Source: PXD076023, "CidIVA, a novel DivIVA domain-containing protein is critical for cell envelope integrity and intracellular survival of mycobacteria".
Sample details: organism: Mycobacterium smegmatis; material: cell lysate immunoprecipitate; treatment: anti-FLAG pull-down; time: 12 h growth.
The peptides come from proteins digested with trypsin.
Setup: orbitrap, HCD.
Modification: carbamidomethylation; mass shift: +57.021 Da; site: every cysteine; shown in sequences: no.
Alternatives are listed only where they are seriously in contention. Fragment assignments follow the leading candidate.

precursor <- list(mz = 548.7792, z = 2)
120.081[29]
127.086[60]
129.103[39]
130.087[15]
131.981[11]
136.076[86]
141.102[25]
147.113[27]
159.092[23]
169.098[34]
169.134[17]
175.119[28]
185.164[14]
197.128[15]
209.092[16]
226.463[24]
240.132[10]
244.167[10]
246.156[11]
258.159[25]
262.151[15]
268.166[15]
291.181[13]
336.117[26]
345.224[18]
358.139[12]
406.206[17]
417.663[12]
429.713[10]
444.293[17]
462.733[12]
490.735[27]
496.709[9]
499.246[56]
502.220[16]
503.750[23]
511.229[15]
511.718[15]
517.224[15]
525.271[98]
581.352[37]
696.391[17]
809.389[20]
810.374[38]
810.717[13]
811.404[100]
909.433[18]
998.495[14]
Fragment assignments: 159.092: imm W | 175.119: y1 | 246.156: y2 | 258.159: a2 | 291.181: y5(2+) | 345.224: y3 | 406.206: y7(2+) | 444.293: y4 | 490.735: y8-NH3(2+) | 499.246: y8(2+) | 581.352: y5 | 811.404: y7
Candidate peptides: {"VWDDHVVAR": "99%"}
Mods: none
Cleavages seen: 7 of 8
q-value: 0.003
Measured neutral mass: 1095.544 Da
Order taken from the database: none